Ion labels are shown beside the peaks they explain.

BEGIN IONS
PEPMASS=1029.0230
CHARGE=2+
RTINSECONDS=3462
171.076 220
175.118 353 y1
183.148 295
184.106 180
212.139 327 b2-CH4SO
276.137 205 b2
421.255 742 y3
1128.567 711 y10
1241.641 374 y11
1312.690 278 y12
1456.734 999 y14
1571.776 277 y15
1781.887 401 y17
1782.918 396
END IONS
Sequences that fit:
* M[Oxidation]KPLDGSALYTGSALDFVR 90%
Mods: oxidation on M1 | Molecular formula: C91H145N23O29S | Intensity explained: 81% | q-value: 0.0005 | Neutral mass: 2056.031 Da

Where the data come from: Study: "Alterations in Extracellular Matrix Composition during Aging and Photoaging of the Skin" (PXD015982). Sample from Homo sapiens. The sample: material: skin, hip. Proteins were proteolysed with trypsin. What were the spectra measured on? LTQ Orbitrap Velos.